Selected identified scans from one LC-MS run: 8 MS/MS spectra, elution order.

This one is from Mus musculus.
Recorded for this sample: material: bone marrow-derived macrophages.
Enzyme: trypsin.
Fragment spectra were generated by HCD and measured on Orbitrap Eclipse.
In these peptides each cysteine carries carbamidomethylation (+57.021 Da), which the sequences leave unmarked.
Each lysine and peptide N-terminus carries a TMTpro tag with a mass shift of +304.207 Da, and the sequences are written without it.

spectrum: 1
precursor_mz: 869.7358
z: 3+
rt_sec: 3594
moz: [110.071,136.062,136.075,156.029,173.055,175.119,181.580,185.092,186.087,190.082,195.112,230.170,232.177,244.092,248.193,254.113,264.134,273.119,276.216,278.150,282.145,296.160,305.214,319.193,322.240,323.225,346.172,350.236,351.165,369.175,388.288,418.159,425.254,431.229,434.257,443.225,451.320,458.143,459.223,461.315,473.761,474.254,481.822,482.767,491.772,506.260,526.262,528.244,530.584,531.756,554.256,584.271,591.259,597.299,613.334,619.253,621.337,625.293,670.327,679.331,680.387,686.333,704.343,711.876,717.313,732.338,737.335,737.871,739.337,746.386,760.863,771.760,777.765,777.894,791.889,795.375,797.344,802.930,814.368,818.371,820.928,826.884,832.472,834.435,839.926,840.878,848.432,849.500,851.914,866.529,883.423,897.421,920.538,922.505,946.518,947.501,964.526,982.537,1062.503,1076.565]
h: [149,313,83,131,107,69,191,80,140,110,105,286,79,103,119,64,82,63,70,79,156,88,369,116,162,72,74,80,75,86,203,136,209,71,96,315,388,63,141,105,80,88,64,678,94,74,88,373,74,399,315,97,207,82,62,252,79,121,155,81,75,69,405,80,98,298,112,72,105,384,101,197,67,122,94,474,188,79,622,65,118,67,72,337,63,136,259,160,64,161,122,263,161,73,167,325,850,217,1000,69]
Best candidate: RRYS(ph)DPPTYCLPPSSGQANG (0.90)
Mass error: -2.1 ppm; Cleavages seen: 8 of 19; Protein's organism: Mus musculus
Peak annotations:
- 190.082: y2
- 717.313: y8
- 814.368: y9
- 461.315: b1
- 1062.503: b5
- 531.756: b5^2
- 679.331: b8^2
- 760.863: b9^2
- 840.878: b10^2
- 897.421: b11^2
- 173.055: y2-17
- 244.092: y3-17
- 797.344: y9-17
- 849.500: b4-98
- 425.254: b4-98^2
- 964.526: b5-98
- 482.767: b5-98^2
- 670.327: b8-18^2
- 711.876: b9-98^2
- 791.889: b10-98^2
- 848.432: b11-98^2
- 264.134: internal-PPS-18
- 273.119: internal-SGQ
- 278.150: internal-PPT-18
- 282.145: internal-PPS
- 296.160: internal-PPT
- 369.175: internal-PPSS
- 459.223: internal-PPTY
- 528.244: internal-PSSGQA
- 554.256: internal-PPSSGQ
- 619.253: internal-PPTYC
- 732.338: internal-PPTYCL
- 136.075: immonium Y
- 305.214: cleaved tag

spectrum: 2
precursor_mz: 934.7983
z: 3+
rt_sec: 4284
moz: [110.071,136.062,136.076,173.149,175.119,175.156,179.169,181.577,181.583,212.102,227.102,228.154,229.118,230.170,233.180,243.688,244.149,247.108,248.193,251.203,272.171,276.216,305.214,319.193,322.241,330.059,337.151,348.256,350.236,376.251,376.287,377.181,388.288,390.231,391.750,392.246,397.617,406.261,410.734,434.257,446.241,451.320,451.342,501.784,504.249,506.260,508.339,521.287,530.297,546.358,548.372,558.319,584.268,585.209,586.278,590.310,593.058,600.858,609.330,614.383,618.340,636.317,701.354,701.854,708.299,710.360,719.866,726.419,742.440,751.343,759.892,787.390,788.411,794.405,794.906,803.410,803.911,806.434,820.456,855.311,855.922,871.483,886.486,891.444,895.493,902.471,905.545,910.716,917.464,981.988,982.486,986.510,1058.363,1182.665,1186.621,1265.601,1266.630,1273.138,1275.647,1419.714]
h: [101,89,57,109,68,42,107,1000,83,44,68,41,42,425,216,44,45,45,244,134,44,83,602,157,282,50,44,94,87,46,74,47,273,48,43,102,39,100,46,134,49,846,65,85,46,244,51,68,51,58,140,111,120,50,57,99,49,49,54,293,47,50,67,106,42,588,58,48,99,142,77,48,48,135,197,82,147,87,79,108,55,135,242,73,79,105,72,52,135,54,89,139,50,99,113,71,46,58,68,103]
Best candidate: RTGSNIS(ph)GASSDVSLDEQYK (0.98)
Mass error: +0.0 ppm; Cleavages seen: 7 of 19; Protein's organism: Mus musculus
Peak annotations:
- 451.320: y1
- 614.383: y2
- 742.440: y3
- 871.483: y4
- 986.510: y5
- 1186.621: y7
- 820.456: b5
- 410.734: b5^2
- 501.784: b7-98^2
- 530.297: b8-98^2
- 609.330: b10-98^2
- 1419.714: b12-98
- 710.360: b12-98^2
- 759.892: b13-98^2
- 803.410: b14-98^2
- 917.464: b16-98^2
- 981.988: b17-98^2
- 136.076: immonium Y
- 305.214: cleaved tag
- 803.911: b14-98^2 13C
- 982.486: b17-98^2 13C

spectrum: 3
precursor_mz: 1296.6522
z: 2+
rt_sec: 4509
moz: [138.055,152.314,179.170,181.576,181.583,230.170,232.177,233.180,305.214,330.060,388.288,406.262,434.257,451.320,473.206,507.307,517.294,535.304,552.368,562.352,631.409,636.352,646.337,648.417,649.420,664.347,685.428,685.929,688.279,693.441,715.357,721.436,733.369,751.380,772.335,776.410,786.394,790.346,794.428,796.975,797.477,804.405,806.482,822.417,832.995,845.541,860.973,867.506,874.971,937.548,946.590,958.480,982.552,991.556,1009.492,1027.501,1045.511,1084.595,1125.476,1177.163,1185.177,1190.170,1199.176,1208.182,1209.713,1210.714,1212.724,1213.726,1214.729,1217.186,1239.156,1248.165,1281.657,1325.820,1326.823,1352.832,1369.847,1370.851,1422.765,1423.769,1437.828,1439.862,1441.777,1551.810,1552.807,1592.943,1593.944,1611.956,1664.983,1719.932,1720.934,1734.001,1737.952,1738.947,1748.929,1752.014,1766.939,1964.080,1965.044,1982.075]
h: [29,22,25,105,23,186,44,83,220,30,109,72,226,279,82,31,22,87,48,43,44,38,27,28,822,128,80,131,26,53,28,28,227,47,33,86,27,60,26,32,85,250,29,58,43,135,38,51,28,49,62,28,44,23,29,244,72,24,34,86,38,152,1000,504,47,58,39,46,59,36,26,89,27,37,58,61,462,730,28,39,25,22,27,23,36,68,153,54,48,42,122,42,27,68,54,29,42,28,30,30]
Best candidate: ETES(ph)APGS(ph)PRAVTPVPTK (0.99)
Mass error: +0.2 ppm; Cleavages seen: 9 of 17; Protein's organism: Mus musculus
Peak annotations:
- 451.320: y1
- 552.368: y2
- 649.420: y3
- 845.541: y5
- 946.590: y6
- 1369.847: y10
- 685.428: y10^2
- 434.257: b1
- 535.304: b2
- 664.347: b3
- 631.409: y3-18
- 1352.832: y10-17
- 1592.943: y13-98
- 796.975: y13-98^2
- 517.294: b2-18
- 646.337: b3-18
- 733.369: b4-98
- 804.405: b5-98
- 958.480: b7-98
- 1125.476: b8-98
- 406.262: a1
- 507.307: a2
- 636.352: a3
- 305.214: cleaved tag
- 685.929: y10^2 13C
- 1370.851: y10 13C

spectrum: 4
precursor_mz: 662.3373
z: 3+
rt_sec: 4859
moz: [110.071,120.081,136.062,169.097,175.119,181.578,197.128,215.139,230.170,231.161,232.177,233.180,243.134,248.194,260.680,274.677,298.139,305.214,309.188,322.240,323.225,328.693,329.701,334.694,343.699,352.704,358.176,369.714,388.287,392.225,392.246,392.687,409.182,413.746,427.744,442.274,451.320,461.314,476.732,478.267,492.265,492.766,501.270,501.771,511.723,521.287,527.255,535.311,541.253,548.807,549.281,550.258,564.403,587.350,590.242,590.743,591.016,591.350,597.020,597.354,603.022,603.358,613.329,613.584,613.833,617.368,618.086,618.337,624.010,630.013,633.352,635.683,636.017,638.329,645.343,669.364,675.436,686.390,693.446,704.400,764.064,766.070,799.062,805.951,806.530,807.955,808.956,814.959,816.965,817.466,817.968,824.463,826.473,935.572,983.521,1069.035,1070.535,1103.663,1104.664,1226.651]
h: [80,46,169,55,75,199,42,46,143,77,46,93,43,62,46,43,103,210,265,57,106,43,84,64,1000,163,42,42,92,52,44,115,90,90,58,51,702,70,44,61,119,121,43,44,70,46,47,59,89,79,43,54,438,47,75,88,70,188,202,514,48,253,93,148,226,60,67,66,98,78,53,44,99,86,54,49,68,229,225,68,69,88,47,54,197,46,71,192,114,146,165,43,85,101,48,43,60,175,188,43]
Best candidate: RSS(ph)S(ph)PAELELK (0.90) / RS(ph)SS(ph)PAELELK (0.10)
Too few site-determining ions to place the modification firmly.
Mass error: -1.4 ppm; Cleavages seen: 9 of 10; Protein's organism: Mus musculus
Peak annotations for the first candidate:
- 451.320: y1
- 564.403: y2
- 693.446: y3
- 806.530: y4
- 935.572: y5
- 1103.663: y7
- 461.314: b1
- 231.161: b1^2
- 274.677: b2^2
- 358.176: b3^2
- 590.242: b7^2
- 675.436: y3-18
- 617.368: b3-98
- 309.188: b3-98^2
- 392.687: b4-98^2
- 476.732: b6-98^2
- 541.253: b7-98^2
- 298.139: internal-PAE
- 305.214: cleaved tag
- 590.743: b7^2 13C
- 1104.664: y7 13C

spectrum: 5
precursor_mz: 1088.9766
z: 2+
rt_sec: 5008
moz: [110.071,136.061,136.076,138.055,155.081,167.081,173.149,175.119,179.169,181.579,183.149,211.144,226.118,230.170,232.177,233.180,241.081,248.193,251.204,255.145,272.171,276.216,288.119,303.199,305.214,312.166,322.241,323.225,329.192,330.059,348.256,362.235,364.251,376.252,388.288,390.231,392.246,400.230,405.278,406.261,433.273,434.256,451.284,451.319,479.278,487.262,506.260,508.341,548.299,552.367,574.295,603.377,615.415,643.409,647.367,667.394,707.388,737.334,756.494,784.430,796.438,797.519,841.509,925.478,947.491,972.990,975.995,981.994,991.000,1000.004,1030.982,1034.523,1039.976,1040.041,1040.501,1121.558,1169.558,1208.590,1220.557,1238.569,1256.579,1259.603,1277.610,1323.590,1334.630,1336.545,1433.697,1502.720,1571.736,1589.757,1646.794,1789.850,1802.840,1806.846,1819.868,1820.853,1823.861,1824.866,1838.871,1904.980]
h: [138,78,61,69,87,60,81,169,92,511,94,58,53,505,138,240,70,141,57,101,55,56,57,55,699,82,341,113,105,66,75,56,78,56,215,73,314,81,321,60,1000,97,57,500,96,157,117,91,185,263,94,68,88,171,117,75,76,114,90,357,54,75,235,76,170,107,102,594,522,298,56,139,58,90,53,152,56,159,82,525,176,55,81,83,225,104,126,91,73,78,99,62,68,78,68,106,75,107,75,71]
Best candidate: SSS(ph)VGS(ph)SSSYPISSAGPR (0.95)
Mass error: -1.1 ppm; Cleavages seen: 13 of 17; Protein's organism: Mus musculus
Peak annotations:
- 175.119: y1
- 272.171: y2
- 329.192: y3
- 400.230: y4
- 487.262: y5
- 574.295: y6
- 784.430: y8
- 947.491: y9
- 1034.523: y10
- 1121.558: y11
- 1208.590: y12
- 392.246: b1
- 479.278: b2
- 255.145: y2-17
- 312.166: y3-17
- 1277.610: y13-98
- 1334.630: y14-98
- 1433.697: y15-98
- 548.299: b3-98
- 647.367: b4-98
- 364.251: a1
- 451.284: a2
- 226.118: internal-AGP
- 136.076: immonium Y
- 305.214: cleaved tag

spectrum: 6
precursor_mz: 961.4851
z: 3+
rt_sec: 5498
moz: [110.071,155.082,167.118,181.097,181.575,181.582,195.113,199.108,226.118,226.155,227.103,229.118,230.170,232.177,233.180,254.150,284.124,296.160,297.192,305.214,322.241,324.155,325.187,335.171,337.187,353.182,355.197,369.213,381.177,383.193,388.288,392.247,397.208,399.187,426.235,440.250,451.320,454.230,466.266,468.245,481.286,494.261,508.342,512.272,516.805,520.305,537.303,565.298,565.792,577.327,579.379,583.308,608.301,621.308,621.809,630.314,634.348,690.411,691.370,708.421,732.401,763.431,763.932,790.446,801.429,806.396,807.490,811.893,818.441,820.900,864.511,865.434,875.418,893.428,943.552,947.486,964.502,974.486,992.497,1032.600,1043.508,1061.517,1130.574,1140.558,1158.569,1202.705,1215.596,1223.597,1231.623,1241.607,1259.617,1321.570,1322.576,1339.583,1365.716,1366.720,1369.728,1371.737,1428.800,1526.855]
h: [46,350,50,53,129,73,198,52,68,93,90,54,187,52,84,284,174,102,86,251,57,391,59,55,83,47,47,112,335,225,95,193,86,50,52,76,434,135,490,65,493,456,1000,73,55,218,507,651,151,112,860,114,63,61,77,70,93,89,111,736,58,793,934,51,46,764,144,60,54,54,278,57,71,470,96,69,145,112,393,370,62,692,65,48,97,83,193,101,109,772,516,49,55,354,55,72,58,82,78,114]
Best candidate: SQGGGDSVS(ph)PTPPEGLAPGVEAGK (0.98)
Mass error: -0.7 ppm; Cleavages seen: 19 of 23; Protein's organism: Mus musculus
Peak annotations:
- 451.320: y1
- 508.342: y2
- 579.379: y3
- 708.421: y4
- 807.490: y5
- 864.511: y6
- 481.286: y7^2
- 1032.600: y8
- 516.805: y8^2
- 1202.705: y10
- 1428.800: y12
- 763.431: y13^2
- 392.247: b1
- 520.305: b2
- 577.327: b3
- 634.348: b4
- 691.370: b5
- 806.396: b6
- 893.428: b7
- 992.497: b8
- 690.411: y4-18
- 943.552: y7-18
- 875.418: b7-18
- 974.486: b8-18
- 1061.517: b9-98
- 1158.569: b10-98
- 1259.617: b11-98
- 1339.583: b11-18
- 865.434: a7
- 964.502: a8
- 155.082: internal-PG
- 167.118: internal-PP-28
- 181.097: internal-PT-18
- 195.113: internal-PP
- 199.108: internal-PT
- 226.118: internal-APG
- 227.103: internal-PE
- 229.118: internal-VE
- 254.150: internal-PGV
- 284.124: internal-PEG
- 296.160: internal-PTP
- 324.155: internal-PPE
- 325.187: internal-APGV
- 381.177: internal-PPEG
- 383.193: internal-PGVE
- 397.208: internal-PEGL
- 454.230: internal-PGVEA
- 468.245: internal-PEGLA
- 494.261: internal-PPEGL
- 565.298: internal-PPEGLA
- 305.214: cleaved tag
- 763.932: y13^2 13C

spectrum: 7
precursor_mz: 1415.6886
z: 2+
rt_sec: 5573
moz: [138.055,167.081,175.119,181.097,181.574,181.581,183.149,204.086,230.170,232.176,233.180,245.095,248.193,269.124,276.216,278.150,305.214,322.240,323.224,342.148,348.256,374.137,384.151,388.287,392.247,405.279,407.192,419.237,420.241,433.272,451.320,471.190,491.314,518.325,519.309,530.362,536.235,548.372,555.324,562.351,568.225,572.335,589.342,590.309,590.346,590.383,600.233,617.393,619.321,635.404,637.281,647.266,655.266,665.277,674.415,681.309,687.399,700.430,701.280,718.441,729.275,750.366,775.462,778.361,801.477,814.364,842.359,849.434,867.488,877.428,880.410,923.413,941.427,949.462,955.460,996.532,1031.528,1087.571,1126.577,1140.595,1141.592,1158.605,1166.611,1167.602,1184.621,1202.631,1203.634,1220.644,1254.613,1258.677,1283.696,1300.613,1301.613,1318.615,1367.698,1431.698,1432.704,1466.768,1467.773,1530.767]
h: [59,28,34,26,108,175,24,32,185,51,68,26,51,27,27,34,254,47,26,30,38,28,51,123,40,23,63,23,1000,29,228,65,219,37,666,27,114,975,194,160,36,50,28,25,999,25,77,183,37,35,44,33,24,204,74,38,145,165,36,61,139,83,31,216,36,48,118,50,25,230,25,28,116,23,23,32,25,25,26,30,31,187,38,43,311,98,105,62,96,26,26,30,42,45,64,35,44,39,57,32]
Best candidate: DVAPPM(ox)EEEIVPGNDTTS(ph)PK (0.85) / DVAPPM(ox)EEEIVPGNDTT(ph)SPK (0.10)
Too few site-determining ions to place the modification firmly.
Mass error: -0.5 ppm; Cleavages seen: 9 of 19; Protein's organism: Mus musculus
Peak annotations for the first candidate:
- 451.320: y1
- 548.372: y2
- 1300.613: y9
- 420.241: b1
- 519.309: b2
- 590.346: b3
- 687.399: b4
- 1318.615: b9
- 1431.698: b10
- 1530.767: b11
- 530.362: y2-18
- 617.393: y3-98
- 718.441: y4-98
- 1202.631: y9-98
- 572.335: b3-18
- 867.488: b6-64
- 996.532: b7-64
- 1254.613: b9-64
- 1367.698: b10-64
- 1466.768: b11-64
- 392.247: a1
- 491.314: a2
- 562.351: a3
- 245.095: internal-PM(ox)
- 269.124: internal-PGN
- 342.148: internal-PPM(ox)
- 374.137: internal-PM(ox)E
- 384.151: internal-PGND
- 471.190: internal-PPM(ox)E
- 600.233: internal-PPM(ox)EE
- 729.275: internal-PPM(ox)EEE
- 305.214: cleaved tag
- 1203.634: y9-98 13C
- 1301.613: y9 13C
- 1432.704: b10 13C
- 1467.773: b11-64 13C

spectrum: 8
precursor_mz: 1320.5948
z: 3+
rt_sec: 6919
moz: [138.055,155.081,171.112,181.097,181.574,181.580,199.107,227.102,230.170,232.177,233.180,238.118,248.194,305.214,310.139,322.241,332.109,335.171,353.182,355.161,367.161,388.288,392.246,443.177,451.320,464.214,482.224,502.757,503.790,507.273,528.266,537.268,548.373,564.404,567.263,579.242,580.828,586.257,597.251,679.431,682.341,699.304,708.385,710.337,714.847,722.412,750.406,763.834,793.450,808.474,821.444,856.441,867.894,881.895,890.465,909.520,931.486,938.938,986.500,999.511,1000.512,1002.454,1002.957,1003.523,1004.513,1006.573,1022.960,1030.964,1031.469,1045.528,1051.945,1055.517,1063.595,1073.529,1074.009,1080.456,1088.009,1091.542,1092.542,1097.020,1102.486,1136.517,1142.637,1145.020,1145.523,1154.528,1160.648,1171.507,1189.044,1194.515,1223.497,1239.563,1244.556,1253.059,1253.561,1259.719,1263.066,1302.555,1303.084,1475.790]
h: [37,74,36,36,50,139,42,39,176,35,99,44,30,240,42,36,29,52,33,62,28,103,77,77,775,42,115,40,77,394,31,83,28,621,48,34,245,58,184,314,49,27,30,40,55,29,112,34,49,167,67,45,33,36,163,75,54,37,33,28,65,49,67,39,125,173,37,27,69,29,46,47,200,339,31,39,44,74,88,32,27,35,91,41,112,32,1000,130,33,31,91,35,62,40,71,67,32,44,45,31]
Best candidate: SDSRAS(ph)NS(ph)PEQSSCLEGLDSEVPGPTEDLK (0.95)
Mass error: -1.3 ppm; Cleavages seen: 15 of 29; Protein's organism: Mus musculus
Peak annotations:
- 451.320: y1
- 564.404: y2
- 679.431: y3
- 808.474: y4
- 909.520: y5
- 1006.573: y6
- 503.790: y6^2
- 1063.595: y7
- 1160.648: y8
- 580.828: y8^2
- 1259.719: y9
- 1475.790: y11
- 392.246: b1
- 507.273: b2
- 750.406: b4
- 821.444: b5
- 1102.486: b7
- 1142.637: y8-18
- 1073.529: y17-17^2
- 890.465: b6-98
- 1004.513: b7-98
- 502.757: b7-98^2
- 1171.507: b8-98
- 586.257: b8-98^2
- 699.304: b10-98^2
- 722.412: a4
- 793.450: a5
- 155.081: internal-PG
- 171.112: internal-GL
- 181.097: internal-PT-18
- 199.107: internal-PT
- 227.102: internal-PE
- 332.109: internal-DSE
- 353.182: internal-PGPT
- 355.161: internal-PEQ
- 443.177: internal-PTED
- 482.224: internal-PGPTE
- 597.251: internal-PGPTED
- 305.214: cleaved tag